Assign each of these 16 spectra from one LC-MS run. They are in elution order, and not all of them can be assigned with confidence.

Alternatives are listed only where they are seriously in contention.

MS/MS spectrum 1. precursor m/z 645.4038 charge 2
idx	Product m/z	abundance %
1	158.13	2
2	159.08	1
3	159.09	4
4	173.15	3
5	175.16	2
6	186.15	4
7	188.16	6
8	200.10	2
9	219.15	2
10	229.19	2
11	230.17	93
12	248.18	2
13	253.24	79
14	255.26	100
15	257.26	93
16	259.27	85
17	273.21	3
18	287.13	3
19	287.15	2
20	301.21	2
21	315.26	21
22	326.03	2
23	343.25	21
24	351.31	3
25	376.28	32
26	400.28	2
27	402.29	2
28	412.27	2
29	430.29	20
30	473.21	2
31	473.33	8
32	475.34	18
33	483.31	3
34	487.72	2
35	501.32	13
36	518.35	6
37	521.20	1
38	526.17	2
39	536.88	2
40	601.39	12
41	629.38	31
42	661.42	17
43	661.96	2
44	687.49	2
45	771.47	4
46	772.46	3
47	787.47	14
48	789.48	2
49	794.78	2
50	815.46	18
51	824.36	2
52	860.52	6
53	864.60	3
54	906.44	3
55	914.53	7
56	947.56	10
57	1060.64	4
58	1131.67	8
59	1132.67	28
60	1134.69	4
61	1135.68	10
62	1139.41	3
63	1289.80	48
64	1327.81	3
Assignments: 230.17 cleaved tag, 1289.80 precursor, 376.28 y1, 629.38 b4, 315.26 a1, 343.25 b1, 430.29 b2, 475.34 y2, 815.46 b5, 661.42 y3, 787.47 a5, 501.32 b3, 601.39 a4, 947.56 y6, 473.33 a3, 914.53 b6, 860.52 y5, 159.09 Imm-W, 771.47 y4-H2O, 287.13 internal SAQ, 483.31 b3-H2O, 772.46 y4-NH3, 789.48 y4, 412.27 b2-H2O, 402.29 a2, 473.21 internal SAQW
Candidates: {"(tmt)-LSAQWVK(tmt)": "99%"}

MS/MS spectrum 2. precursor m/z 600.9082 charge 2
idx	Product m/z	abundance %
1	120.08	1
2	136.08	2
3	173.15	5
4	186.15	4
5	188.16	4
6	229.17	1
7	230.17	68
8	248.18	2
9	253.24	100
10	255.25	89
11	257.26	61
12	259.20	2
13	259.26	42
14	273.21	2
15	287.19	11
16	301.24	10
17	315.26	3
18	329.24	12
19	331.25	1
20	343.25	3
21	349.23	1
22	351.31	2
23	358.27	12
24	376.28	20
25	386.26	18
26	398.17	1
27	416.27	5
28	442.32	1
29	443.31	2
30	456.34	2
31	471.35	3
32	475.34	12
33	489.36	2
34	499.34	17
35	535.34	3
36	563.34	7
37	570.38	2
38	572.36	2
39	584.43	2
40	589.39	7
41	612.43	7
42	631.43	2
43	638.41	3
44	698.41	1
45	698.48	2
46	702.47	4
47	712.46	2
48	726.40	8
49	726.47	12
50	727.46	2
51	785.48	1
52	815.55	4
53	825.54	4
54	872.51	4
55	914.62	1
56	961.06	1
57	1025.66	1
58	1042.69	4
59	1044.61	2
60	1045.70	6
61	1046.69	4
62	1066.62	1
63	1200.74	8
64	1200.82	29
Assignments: 230.17 cleaved tag, 376.28 y1, 386.26 b2, 499.34 b3, 726.47 b5, 475.34 y2, 358.27 a2, 287.19 b1, 589.39 y3, 612.43 b4, 825.54 b6, 815.55 y5, 702.47 y4, 471.35 a3, 259.20 a1, 584.43 a4, 572.36 y3-NH3, 698.48 a5, 914.62 y6
Candidates: {"(tmt)-GVLLNVK(tmt)": "99%"}

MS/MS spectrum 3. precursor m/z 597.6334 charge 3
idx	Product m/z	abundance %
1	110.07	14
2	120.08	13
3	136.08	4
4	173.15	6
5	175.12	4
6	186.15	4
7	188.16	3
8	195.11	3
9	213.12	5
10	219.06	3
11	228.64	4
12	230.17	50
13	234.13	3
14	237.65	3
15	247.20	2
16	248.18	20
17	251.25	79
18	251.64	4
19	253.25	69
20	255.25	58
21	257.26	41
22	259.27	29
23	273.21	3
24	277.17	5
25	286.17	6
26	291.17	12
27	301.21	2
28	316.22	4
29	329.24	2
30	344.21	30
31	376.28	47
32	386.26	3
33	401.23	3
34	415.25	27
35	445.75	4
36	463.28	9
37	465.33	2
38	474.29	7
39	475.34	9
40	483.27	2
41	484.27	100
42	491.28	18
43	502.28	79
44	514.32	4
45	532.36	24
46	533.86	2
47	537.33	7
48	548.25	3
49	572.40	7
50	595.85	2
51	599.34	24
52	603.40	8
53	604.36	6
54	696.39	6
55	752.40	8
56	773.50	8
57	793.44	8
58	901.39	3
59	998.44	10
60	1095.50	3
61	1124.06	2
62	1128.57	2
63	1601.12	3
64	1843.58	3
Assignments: 484.27 b3-H2O, 502.28 b3, 230.17 cleaved tag, 376.28 y1, 344.21 b1, 415.25 b2, 599.34 b4, 532.36 y3, 998.44 y7, 475.34 y2, 603.40 y4, 752.40 y5, 793.44 b6, 474.29 a3, 696.39 b5, 316.22 a1, 901.39 y6, 195.11 internal PP, 548.25 y8^2, 1095.50 y8
Candidates: {"[+229.1629]-NASPPPPC[+45.9877]C[+45.9877]AGVK[+229.1629]": "90%"}

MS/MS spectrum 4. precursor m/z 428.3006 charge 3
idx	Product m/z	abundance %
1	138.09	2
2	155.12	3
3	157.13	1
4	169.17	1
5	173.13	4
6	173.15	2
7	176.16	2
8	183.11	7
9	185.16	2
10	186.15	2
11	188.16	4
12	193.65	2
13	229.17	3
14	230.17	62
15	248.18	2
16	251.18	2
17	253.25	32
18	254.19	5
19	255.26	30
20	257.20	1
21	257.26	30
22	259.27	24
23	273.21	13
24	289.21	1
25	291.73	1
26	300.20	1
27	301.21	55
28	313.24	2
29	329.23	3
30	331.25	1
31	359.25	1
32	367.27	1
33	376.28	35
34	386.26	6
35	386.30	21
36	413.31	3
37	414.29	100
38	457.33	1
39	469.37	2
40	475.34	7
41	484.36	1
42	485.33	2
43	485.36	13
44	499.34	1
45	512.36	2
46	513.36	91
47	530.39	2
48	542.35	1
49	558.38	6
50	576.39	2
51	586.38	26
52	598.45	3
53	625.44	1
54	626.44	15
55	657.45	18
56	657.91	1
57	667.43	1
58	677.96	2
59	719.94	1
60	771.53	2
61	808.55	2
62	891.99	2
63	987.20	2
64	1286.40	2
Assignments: 414.29 b2, 513.36 b3, 230.17 cleaved tag, 301.21 b1, 376.28 y1, 386.30 a2, 657.45 y4, 626.44 b4, 273.21 a1, 485.36 a3, 475.34 y2, 183.11 internal VT(-h2o), 558.38 y3, 155.12 internal VT(-h2o)-CO, 329.23 y4^2, 598.45 a4, 808.55 b6, 359.25 y1-NH3, 457.33 y2-H2O
Candidates: {"(tmt)-AIVIVT(-h2o)VK(tmt)": "80%", "none of these": "20%"}

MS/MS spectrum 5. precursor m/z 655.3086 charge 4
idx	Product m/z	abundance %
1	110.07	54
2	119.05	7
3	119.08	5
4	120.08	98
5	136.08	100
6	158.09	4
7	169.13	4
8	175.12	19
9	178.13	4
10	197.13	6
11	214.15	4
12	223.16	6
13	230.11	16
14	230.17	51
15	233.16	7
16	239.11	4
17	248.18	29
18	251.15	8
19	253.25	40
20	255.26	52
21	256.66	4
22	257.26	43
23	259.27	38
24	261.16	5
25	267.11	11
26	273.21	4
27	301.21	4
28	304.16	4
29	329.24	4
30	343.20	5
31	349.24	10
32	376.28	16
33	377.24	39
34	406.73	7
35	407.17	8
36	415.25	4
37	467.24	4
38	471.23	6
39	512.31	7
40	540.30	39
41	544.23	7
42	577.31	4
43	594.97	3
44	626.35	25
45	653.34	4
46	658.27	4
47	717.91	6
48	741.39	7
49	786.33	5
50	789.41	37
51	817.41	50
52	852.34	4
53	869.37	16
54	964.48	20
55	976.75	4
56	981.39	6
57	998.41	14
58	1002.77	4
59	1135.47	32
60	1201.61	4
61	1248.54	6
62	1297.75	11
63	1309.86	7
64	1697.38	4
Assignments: 136.08 Imm-Y, 120.08 Imm-F, 110.07 Imm-H, 230.17 cleaved tag, 817.41 b4, 540.30 b2, 377.24 b1, 789.41 a4, 1135.47 y9-CH4SO, 626.35 a3, 964.48 b5, 175.12 y1, 230.11 internal TQ, 869.37 y7-CH4SO, 998.41 y8-CH4SO, 267.11 internal HE, 349.24 a1, 251.15 internal LH, 407.17 y3, 544.23 y4, 512.31 a2, 233.16 internal FL-CO, 223.16 internal LH-CO, 261.16 internal FL, 343.20 internal LTQ, 786.33 y6, 158.09 y1-NH3, 658.27 y5, 239.11 internal HE-CO, 304.16 y2
Candidates: {"[+229.1629]-FYNYFLTQLHEM[+15.9949]QNHCER": "85%", "none of these": "15%"}

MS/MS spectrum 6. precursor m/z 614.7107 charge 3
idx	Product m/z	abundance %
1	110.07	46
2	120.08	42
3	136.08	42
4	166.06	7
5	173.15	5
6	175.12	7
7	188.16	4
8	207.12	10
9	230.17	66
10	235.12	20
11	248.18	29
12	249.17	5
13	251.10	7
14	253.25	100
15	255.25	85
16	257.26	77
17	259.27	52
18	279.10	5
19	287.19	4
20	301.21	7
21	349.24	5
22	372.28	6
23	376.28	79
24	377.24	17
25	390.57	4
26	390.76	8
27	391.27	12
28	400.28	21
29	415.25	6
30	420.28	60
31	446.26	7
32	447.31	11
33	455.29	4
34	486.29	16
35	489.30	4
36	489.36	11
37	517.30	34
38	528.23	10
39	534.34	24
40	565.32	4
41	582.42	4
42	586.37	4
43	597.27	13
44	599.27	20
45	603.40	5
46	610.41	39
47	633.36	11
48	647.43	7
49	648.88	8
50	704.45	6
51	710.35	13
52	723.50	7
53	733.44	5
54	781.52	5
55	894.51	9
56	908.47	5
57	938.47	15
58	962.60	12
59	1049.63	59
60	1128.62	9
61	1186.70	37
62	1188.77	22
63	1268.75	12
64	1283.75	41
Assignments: 376.28 y1, 230.17 cleaved tag, 610.41 b4, 534.34 y3, 400.28 b2, 447.31 y2, 723.50 b5, 647.43 y4, 372.28 a2, 704.45 y5, 287.19 b1, 582.42 a4
Candidates: {"(tmt)-GIPIIGAGAGTGISAK(tmt) via the M+1 peak": "99%"}

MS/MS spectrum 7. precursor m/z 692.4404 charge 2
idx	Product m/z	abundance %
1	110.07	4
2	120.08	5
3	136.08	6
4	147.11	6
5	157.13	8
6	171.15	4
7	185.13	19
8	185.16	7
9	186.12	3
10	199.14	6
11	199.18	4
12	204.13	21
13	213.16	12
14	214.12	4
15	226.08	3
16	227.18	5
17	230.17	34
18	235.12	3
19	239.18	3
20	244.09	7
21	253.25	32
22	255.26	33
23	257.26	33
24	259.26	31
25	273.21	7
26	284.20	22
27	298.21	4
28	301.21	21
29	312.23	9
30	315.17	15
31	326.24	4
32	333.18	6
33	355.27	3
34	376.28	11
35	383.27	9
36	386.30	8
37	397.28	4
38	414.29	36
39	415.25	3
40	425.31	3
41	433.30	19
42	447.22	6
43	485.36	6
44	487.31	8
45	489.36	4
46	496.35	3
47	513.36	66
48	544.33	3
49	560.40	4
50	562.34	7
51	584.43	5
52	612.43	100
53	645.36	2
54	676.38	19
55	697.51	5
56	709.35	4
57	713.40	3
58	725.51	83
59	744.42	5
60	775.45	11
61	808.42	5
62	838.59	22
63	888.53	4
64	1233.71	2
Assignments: 230.17 cleaved tag, 284.20 b3, 433.30 y2, 185.13 b2, 676.38 y4, 775.45 y5, 376.28 y1, 383.27 b4, 157.13 a2, 562.34 y3, 888.53 y6, 544.33 y3-H2O, 496.35 b5, 355.27 a4
Candidates: {"AIVVLLVNEGK(tmt)": "99%"}

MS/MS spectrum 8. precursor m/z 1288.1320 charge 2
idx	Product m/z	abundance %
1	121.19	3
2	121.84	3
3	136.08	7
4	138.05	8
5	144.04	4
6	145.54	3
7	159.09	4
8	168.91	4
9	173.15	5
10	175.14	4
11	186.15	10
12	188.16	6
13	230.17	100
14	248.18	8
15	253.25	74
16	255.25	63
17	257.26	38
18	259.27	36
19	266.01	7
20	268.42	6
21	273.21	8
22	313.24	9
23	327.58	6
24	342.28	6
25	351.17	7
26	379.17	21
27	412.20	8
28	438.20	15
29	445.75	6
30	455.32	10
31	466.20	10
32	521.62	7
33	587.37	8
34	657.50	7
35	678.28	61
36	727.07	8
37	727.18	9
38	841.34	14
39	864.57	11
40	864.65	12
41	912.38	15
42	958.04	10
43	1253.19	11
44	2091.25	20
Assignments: 230.17 cleaved tag, 678.28 b4, 379.17 b1, 912.38 b6, 438.20 a2, 841.34 b5, 466.20 b2, 587.37 y3, 412.20 internal PAWG, 351.17 a1, 136.08 Imm-Y, 159.09 Imm-W
Candidates: {"[+229.1629]-C[+45.9877]SPDYAYGAGGFPAWGIK[+229.1629]PN": "85%", "none of these": "15%"}

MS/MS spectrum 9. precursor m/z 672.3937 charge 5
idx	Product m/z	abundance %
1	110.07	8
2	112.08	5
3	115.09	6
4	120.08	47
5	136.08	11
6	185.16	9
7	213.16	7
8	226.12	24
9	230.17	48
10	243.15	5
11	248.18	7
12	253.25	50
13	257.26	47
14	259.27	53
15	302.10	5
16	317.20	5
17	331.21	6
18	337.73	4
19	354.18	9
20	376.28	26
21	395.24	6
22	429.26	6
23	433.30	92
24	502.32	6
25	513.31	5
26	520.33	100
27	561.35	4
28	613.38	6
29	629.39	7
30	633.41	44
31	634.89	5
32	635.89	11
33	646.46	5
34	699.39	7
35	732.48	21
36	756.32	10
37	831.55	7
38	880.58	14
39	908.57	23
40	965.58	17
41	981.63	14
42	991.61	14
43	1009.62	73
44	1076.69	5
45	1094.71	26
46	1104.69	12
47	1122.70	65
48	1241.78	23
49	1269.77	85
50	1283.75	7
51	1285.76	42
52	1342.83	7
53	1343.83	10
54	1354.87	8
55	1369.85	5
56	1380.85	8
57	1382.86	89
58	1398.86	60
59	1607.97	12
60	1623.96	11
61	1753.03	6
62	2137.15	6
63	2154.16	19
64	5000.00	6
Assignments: 520.33 y3, 433.30 y2, 1382.86 b8, 1269.77 b7, 1009.62 b5, 1122.70 b6, 230.17 cleaved tag, 120.08 Imm-F, 633.41 y4, 376.28 y1, 1094.71 a6, 1241.78 a7, 908.57 b4, 732.48 y5, 2154.16 b15, 991.61 b5-H2O, 880.58 a4, 981.63 a5, 1104.69 b6-H2O, 1623.96 b10, 185.16 internal LV-CO, 110.07 Imm-H, 1354.87 a8, 831.55 y6, 213.16 internal LV, 502.32 y3-H2O, 302.10 internal DAD, 646.46 a2, 317.20 b1, 337.73 b2^2
Candidates: {"(tmt)-SK(tmt)PHTIFLP(ox)QQTDADFILVVLSGK(tmt)": "65%", "none of these": "35%"}

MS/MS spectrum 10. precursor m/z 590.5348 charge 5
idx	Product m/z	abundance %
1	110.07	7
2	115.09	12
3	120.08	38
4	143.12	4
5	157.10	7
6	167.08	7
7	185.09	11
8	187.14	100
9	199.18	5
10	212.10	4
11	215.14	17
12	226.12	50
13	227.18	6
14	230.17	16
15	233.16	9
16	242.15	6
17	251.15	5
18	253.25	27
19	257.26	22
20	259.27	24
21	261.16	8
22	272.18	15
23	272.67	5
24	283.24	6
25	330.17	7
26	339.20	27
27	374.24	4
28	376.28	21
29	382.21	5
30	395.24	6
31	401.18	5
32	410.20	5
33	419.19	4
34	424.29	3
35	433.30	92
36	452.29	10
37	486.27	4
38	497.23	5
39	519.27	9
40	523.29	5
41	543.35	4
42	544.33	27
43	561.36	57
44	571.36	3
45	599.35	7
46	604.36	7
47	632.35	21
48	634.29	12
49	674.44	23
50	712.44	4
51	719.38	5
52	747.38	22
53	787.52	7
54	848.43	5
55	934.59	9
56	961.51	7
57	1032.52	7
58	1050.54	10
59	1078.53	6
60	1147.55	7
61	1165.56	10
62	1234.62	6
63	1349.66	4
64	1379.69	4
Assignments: 187.14 a2, 433.30 y2, 561.36 y3, 226.12 internal PQ, 120.08 Imm-F, 339.20 internal PQL, 544.33 y3-NH3, 674.44 y4, 632.35 internal PNGLHL, 376.28 y1, 215.14 b2, 230.17 cleaved tag, 185.09 internal PS, 452.29 internal PQLI, 934.59 y6, 519.27 internal PNGLH, 233.16 internal IF-CO, 261.16 internal IF, 330.17 b3, 157.10 internal PS-CO, 599.35 internal PQLIF, 110.07 Imm-H, 961.51 b9, 167.08 internal PS-H2O, 787.52 y5, 242.15 internal QL, 227.18 internal LI, 251.15 internal LH, 523.29 internal PSPQL, 382.21 internal PNGL, 199.18 internal LI-CO, 848.43 b8, 272.67 y3-NH3^2, 410.20 internal PSPQ, 374.24 internal LIF, 543.35 y3-H2O, 419.19 internal PSFS, 212.10 internal PN, 1379.69 b13, 712.44 internal PQLIFI
Candidates: {"TIDPNGLHLPSFSPSPQLIFIIQGK(tmt)": "90%"}

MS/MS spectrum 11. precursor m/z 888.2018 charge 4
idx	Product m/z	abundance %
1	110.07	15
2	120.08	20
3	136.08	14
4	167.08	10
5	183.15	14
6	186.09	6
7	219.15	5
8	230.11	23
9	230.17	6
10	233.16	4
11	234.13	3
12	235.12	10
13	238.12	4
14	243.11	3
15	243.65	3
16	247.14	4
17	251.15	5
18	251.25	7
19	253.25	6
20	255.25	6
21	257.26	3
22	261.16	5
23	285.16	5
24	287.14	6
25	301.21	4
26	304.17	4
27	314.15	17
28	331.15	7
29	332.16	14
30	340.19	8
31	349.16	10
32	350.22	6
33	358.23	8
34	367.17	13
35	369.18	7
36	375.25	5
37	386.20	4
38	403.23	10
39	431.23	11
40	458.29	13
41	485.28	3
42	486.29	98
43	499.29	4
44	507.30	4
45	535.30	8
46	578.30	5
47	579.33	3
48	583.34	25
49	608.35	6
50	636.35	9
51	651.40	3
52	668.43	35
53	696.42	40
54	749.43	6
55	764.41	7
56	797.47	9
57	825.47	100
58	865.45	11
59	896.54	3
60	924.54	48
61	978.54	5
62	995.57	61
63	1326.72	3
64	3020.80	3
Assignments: 825.47 b6, 486.29 b3, 995.57 b8, 924.54 b7, 696.42 b5, 668.43 a5, 583.34 b4, 230.11 y2, 120.08 Imm-F, 314.15 internal PSF-H2O, 110.07 Imm-H, 332.16 internal PSF, 136.08 Imm-Y, 458.29 a3, 367.17 y3, 431.23 internal PSFV, 865.45 y8, 349.16 y3-H2O, 235.12 internal HP, 797.47 a6, 340.19 internal PIE, 358.23 b2, 764.41 y7, 350.22 internal VLH, 230.17 cleaved tag, 287.14 internal TGQ, 186.09 internal GQ, 251.15 internal LH, 285.16 internal GQV, 219.15 internal FV-CO, 978.54 y9, 578.30 internal PSFVF, 261.16 internal FL, 301.21 b1, 386.20 internal LASN, 247.14 internal FV, 233.16 internal FL-CO, 896.54 a7, 243.11 internal NQ, 1326.72 b11, 579.33 y5
Candidates: {"[+229.1629]-AGQPIEVAPSFVFLASNQC[+45.9877]SSYITGQVLHPN": "90%"}

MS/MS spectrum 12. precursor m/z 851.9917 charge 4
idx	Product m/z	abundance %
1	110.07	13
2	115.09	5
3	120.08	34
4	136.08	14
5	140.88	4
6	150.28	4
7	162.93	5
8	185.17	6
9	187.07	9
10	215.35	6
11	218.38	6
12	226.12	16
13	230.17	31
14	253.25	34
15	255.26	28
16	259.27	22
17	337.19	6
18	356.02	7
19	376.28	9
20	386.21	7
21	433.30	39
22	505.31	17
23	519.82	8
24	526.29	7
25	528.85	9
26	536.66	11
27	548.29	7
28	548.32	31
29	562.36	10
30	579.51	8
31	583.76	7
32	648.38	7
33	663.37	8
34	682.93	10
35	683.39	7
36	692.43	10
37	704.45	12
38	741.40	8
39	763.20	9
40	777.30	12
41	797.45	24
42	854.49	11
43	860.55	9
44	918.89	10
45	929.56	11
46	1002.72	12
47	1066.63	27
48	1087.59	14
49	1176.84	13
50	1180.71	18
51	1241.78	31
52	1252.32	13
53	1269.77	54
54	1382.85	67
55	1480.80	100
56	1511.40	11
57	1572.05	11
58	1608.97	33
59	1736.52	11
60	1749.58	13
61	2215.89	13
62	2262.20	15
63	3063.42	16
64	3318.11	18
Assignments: 1382.85 b8, 1269.77 b7, 433.30 y2, 120.08 Imm-F, 1241.78 a7, 230.17 cleaved tag, 548.32 y3, 505.31 b5^2, 136.08 Imm-Y, 110.07 Imm-H, 536.66 b10^3, 682.93 b8-H2O^2, 376.28 y1
Candidates: {"(tmt)-SK(tmt)PHTLFLPQYTDADFILVVLN(deam)GK(tmt)": "90%"}

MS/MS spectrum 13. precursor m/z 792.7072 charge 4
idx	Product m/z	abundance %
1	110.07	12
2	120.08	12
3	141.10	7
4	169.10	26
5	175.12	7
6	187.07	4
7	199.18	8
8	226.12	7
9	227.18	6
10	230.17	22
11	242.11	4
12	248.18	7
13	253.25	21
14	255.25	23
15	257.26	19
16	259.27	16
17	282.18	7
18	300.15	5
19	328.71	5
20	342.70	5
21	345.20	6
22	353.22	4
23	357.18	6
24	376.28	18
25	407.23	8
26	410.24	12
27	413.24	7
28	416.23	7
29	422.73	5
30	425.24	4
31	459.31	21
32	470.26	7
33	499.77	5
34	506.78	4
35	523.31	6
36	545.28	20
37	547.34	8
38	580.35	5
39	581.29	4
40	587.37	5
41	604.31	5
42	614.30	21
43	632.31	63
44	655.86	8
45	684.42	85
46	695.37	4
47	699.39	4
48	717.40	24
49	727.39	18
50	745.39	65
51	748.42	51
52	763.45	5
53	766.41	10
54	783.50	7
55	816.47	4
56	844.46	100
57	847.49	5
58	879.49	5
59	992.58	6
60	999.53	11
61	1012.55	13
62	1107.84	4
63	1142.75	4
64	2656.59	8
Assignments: 844.46 b6, 684.42 y4-CH4SO, 745.39 b5, 632.31 b4, 748.42 y4, 169.10 internal PA, 717.40 a5, 230.17 cleaved tag, 614.30 b4-H2O, 459.31 y2-CH4SO, 545.28 b3, 376.28 y1, 727.39 b5-H2O, 1012.55 b8, 410.24 internal PAIQ, 199.18 internal LI-CO, 282.18 internal PAI, 413.24 internal IDAL, 226.12 internal PQ, 783.50 y5-CH4SO, 416.23 b2, 141.10 internal PA-CO, 345.20 b1, 523.31 y2, 357.18 internal GIDA, 227.18 internal LI, 580.35 internal PAIQGI, 604.31 a4, 300.15 internal IDA, 847.49 y5, 587.37 y3-CH4SO, 187.07 internal DA, 816.47 a6
Candidates: {"(tmt)-DAESIVPAIQGIDALIILTSAVPQM(ox)K(tmt)": "90%"}

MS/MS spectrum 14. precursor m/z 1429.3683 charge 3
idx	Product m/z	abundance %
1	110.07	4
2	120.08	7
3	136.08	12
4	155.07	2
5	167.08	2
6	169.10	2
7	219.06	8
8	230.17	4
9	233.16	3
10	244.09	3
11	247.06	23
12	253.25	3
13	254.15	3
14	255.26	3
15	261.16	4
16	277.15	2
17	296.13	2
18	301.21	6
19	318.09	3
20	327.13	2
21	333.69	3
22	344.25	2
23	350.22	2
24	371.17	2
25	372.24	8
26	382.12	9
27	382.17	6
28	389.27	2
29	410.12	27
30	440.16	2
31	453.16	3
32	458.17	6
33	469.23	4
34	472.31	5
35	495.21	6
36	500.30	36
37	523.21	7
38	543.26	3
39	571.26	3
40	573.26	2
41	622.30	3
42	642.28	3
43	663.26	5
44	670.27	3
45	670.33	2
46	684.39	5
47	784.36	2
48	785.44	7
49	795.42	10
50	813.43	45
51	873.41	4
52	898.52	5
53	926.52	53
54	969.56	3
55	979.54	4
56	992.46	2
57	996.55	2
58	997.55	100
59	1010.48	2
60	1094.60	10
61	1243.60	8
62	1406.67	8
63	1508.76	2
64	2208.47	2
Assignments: 997.55 b8, 926.52 b7, 813.43 b6, 500.30 b3, 410.12 internal PC[+45.9877]Y, 247.06 internal PC[+45.9877], 136.08 Imm-Y, 1094.60 b9, 795.42 b6-H2O, 372.24 b2, 1406.67 b11, 1243.60 b10, 219.06 internal PC[+45.9877]-CO, 523.21 internal PC[+45.9877]YL, 785.44 a6, 120.08 Imm-F, 301.21 b1, 458.17 internal PN[+0.9840]GGM, 898.52 a7, 684.39 b5, 472.31 a3, 979.54 b8-H2O, 230.17 cleaved tag, 261.16 internal LF, 110.07 Imm-H, 873.41 y9, 571.26 internal PN[+0.9840]GGMI, 233.16 internal LF-CO, 969.56 a8, 318.09 internal APC[+45.9877], 453.16 internal DSSY, 244.09 internal QD, 670.27 internal PC[+45.9877]YLF, 327.13 internal PN[+0.9840]GG, 277.15 internal YL, 1508.76 y15, 169.10 internal AP, 344.25 a2, 350.22 internal VLH
Candidates: {"[+229.1629]-AAQPSEIAPC[+45.9877]YLFLASLQDSSYFTGQVLHPN[+0.9840]GGMIVNA": "65%", "[+229.1629]-AAQPSEIAPC[+45.9877]YLFLASLQDSSYFTGQVLHPNGGMIVN[+0.9840]A": "15%", "none of these": "20%"}

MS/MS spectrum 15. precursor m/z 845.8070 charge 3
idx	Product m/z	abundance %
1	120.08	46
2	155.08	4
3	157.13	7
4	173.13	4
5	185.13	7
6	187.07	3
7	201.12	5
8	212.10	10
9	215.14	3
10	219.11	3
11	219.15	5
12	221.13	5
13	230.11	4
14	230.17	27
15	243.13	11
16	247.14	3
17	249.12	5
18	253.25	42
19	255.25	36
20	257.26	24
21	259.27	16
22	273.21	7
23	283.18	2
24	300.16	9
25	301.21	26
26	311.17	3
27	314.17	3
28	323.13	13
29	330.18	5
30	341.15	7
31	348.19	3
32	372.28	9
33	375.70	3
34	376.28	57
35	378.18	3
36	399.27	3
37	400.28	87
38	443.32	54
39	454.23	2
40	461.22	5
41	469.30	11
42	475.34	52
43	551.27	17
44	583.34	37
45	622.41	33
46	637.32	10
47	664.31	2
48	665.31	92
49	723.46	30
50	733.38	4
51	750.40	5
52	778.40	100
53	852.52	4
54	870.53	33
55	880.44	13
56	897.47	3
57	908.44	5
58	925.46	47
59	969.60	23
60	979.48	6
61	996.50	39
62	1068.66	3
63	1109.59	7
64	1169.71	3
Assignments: 778.40 b5, 665.31 b4, 400.28 b2, 376.28 y1, 475.34 y2, 925.46 b6, 120.08 Imm-F, 996.50 b7, 870.53 y5, 622.41 y3, 723.46 y4, 230.17 cleaved tag, 301.21 b1, 969.60 y6, 551.27 b3, 243.13 internal LE, 212.10 internal GAT-H2O, 637.32 a4, 372.28 a2, 300.16 internal LEG, 185.13 internal AL, 273.21 a1, 157.13 internal AL-CO, 1109.59 b8, 979.48 b7-NH3, 219.15 internal VF-CO, 201.12 internal TV, 330.18 internal VFT-H2O, 750.40 a5, 221.13 internal FT-CO, 908.44 b6-NH3, 249.12 internal FT, 173.13 internal TV-CO, 852.52 y5-H2O, 230.11 internal GAT, 1068.66 y7, 897.47 a6, 314.17 internal ALE, 247.14 internal VF, 187.07 internal EG, 215.14 internal LE-CO, 348.19 internal VFT, 1169.71 y8, 219.11 internal FA
Candidates: {"[+229.1629]-AVC[+47.9847]NLFALEGATVVFTFVK[+229.1629]": "40%", "none of these": "60%"}

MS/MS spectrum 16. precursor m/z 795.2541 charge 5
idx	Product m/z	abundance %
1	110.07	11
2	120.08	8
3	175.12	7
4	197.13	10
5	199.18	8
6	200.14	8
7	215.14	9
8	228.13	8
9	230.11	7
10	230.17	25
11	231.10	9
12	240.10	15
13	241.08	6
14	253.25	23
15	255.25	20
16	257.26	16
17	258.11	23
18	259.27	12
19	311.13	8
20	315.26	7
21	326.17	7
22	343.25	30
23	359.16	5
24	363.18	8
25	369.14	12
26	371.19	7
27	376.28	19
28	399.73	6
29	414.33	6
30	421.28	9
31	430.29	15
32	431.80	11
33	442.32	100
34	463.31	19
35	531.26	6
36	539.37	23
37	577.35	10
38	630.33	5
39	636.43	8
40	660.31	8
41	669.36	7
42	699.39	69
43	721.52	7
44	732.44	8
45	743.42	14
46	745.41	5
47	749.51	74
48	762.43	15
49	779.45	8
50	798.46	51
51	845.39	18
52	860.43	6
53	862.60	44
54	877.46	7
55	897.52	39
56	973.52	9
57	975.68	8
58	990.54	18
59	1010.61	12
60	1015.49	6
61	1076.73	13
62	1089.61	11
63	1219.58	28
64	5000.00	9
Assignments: 442.32 b2, 749.51 b5, 862.60 b6, 343.25 b1, 230.17 cleaved tag, 258.11 internal EQ, 539.37 b3, 463.31 y2, 376.28 y1, 990.54 y7, 240.10 internal EQ-H2O, 762.43 y5, 1076.73 b8, 1089.61 y8, 110.07 Imm-H, 577.35 y3, 197.13 internal VP, 973.52 y7-NH3, 231.10 internal TE, 421.28 internal PPLI, 215.14 internal IT, 636.43 b4, 975.68 b7, 371.19 internal QEI, 315.26 a1, 877.46 y6, 721.52 a5, 230.11 internal QT, 860.43 y6-NH3, 414.33 a2, 359.16 internal TEQ, 745.41 y5-NH3
Candidates: {"(tmt)-LVPPLIITEQEIEQAADILSQTLHVLDANNSK(tmt) via the M+1 peak": "80%", "(tmt)-LVPPLIITEQ(deam)EIEQAADILSQTLHVLDANNSK(tmt)": "5%", "none of these": "15%"}

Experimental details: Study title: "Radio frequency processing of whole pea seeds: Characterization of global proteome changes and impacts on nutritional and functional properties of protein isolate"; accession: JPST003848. Sampled organism(s): Lathyrus oleraceus subsp. oleraceus. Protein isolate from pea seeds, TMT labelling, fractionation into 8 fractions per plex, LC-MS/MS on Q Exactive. Sample conditions: material: seed protein isolate. Digested with trypsin. Analysis was carried out on Q Exactive.